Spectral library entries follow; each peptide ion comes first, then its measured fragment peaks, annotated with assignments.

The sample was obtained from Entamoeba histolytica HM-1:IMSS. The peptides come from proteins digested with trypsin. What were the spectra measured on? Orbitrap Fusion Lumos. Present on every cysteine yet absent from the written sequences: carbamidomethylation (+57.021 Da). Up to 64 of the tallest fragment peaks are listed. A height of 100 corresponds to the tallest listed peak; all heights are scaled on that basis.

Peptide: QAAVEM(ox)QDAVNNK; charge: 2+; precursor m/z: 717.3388
375.198; 100 y(3) / 200.103; 91 b(2) / 271.140; 90 b(3) / 172.108; 59 a(2)
325.187; 56 / 1064.465; 55 y(9) / 545.303; 52 y(5) / 1000.470; 51 y(9)-64
261.156; 47 y(2) / 155.081; 47 / 935.424; 46 y(8) / 660.330; 42 y(6)
708.834; 38 parent-18^2+ isotope / 254.114; 37 b(3)-17 / 353.181; 37 b(4)-17 / 474.268; 34 y(4)
708.331; 32 parent-18^2+ / 676.333; 32 / 788.387; 31 y(7) / 1170.574; 31 y(11)-64
1163.533; 30 y(10) / 182.092; 29 b(2)-18 / 1234.568; 28 y(11) / 253.130; 26 b(3)-18
341.145; 22 / 358.172; 21 y(3)-17 / 871.427; 21 y(8)-64 / 244.129; 21 y(2)-17
690.275; 20 / 226.118; 20 / 259.075; 20 internal EM(ox)-18 / 352.197; 19 b(4)-18
573.198; 19 / 1046.454; 19 y(9)-18 / 1235.591; 18 / 502.160; 17
183.077; 16 b(2)-17 / 481.241; 15 b(5)-18 / 1099.539; 15 y(10)-64 / 982.456; 15
942.399; 15 b(9)-18 / 171.113; 14 internal AV / 370.208; 14 b(4) / 324.203; 13
391.128; 13 internal M(ox)QD / 154.098; 13 / 462.164; 12 internal M(ox)QDA / 468.216; 12 y(8)^2+
771.363; 12 y(7)-17 / 482.228; 11 b(5)-17 / 229.118; 11 internal VE / 878.398; 10
323.135; 10 / 276.101; 9 internal M(ox)Q / 1156.510; 9 / 561.235; 9
387.133; 9 / 277.086; 9 internal EM(ox) / 1042.471; 9 / 229.093; 9 internal NN
243.145; 8 a(3) / 342.213; 8 a(4) / 626.280; 8 / 591.211; 8
Match confidence: firm

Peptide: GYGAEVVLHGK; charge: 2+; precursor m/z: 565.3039
193.097; 100 a(2) / 909.514; 57 y(9) / 136.076; 48 immonium Y / 341.193; 36 y(3)
278.113; 34 b(3) / 221.092; 27 b(2) / 781.456; 26 y(7) / 652.413; 25 y(6)
129.102; 25 y(1)-18 / 553.345; 23 y(5) / 454.277; 19 y(4) / 887.388; 17
204.134; 14 y(2) / 852.492; 12 y(8) / 244.213; 11 / 706.388; 8
300.203; 7 / 129.066; 7 internal GA / 321.156; 7 a(4) / 147.113; 7 y(1)
1000.470; 6 / 258.108; 6 internal GAE / 175.119; 6 / 547.785; 6
382.226; 6 y(7)-18^2+ / 455.257; 5 y(9)^2+ / 251.150; 5 internal LH / 763.437; 5
349.151; 4 b(4) / 456.245; 4 / 322.187; 4 / 120.081; 4
357.177; 4 internal GAEV / 816.348; 4 / 323.182; 4 y(3)-18 / 195.088; 4 internal HG
130.086; 4 y(1)-17 / 345.213; 4 / 578.330; 4 / 419.240; 4
350.218; 3 internal VLH / 197.165; 3 / 201.087; 3 internal AE / 247.107; 3
678.393; 3 / 426.752; 3 y(8)^2+ / 450.197; 3 a(5) / 891.507; 3 y(9)-18
449.285; 3 internal VVLH / 478.194; 2 b(5) / 569.330; 2 / 443.157; 2
764.454; 2 / 911.467; 2 / 451.231; 2 / 186.123; 2 y(2)-18
304.128; 2 / 133.043; 2 / 292.130; 2 internal YGA / 577.261; 2 b(6)
245.077; 2 / 217.082; 2 / 219.113; 2 / 536.794; 2 y(10)^2+
Match confidence: firm

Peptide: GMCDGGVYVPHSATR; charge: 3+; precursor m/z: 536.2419
668.347; 100 y(6) / 299.062; 79 / 415.037; 32 / 930.478; 26 y(8)
281.051; 24 / 334.677; 23 y(6)^2+ / 161.074; 22 a(2) / 588.281; 17
587.278; 16 / 244.213; 16 / 767.415; 14 y(7) / 246.156; 13
167.055; 12 / 526.782; 11 / 434.236; 11 y(4) / 359.029; 11
230.077; 11 internal DGG / 276.065; 11 / 300.203; 9 / 175.119; 9 y(1)
503.107; 9 / 235.144; 9 / 814.449; 8 / 571.296; 8 y(5)
329.146; 8 internal DGGV / 344.977; 7 / 390.108; 7 internal CDGG / 189.069; 7 b(2)
286.151; 7 y(5)^2+ / 214.119; 6 internal GGV / 240.098; 6 / 353.181; 6
377.182; 6 internal GGVY / 235.119; 6 / 223.063; 5 / 230.060; 5
199.180; 5 / 1143.588; 5 y(11) / 185.056; 5 / 239.096; 5
221.084; 5 / 301.151; 5 / 461.182; 5 / 844.355; 4
890.430; 4 / 263.139; 4 / 195.087; 4 / 492.210; 4
234.140; 4 / 283.674; 4 / 239.112; 4 / 333.086; 4 internal CDG
489.177; 4 / 651.321; 4 y(6)-17 / 349.187; 3 / 701.365; 3
813.451; 3 / 325.187; 3 / 341.017; 3 / 624.245; 3
652.241; 3 / 384.212; 3 y(7)^2+ / 325.672; 3 y(6)-18^2+ / 228.134; 3
Match confidence: firm